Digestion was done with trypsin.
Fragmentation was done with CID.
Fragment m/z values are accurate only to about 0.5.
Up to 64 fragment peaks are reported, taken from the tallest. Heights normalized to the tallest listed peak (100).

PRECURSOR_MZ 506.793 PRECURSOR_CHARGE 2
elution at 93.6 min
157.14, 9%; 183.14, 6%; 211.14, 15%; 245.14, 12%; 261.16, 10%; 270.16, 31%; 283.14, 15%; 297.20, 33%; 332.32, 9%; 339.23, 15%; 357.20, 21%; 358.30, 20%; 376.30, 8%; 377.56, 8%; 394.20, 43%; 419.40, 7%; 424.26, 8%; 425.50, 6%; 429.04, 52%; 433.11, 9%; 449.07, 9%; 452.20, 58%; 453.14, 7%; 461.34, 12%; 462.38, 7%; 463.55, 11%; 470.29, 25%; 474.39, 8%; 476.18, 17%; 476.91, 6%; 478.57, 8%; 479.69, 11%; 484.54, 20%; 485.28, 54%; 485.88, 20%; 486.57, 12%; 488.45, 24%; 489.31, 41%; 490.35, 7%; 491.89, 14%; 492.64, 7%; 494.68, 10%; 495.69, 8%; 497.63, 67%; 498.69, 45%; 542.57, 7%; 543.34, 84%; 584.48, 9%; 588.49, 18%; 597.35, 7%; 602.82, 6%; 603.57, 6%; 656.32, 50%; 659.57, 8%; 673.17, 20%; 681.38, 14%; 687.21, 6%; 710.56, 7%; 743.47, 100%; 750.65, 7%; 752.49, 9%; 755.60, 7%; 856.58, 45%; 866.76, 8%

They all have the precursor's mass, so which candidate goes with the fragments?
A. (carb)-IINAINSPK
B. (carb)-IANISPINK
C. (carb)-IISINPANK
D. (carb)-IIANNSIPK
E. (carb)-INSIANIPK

Candidate C.

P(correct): 90%
What each peak is:
| m/z | ion |
|---|---|
| 261.16 | y2 |
| 332.32 | y3 |
| 543.34 | y5 |
| 656.32 | y6 |
| 743.47 | y7 |
| 856.58 | y8 |
| 157.14 | b1 |
| 270.16 | b2 |
| 357.20 | b3 |
| 470.29 | b4 |
| 584.48 | b5 |
| 681.38 | b6 |
| 752.49 | b7 |
| 339.23 | b3-H2O |
| 452.20 | b4-H2O |
| 429.04 | y4 or y8^2 |
| 497.63 | precursor-H2O^2 |
| 453.14 | b4-H2O M+1 |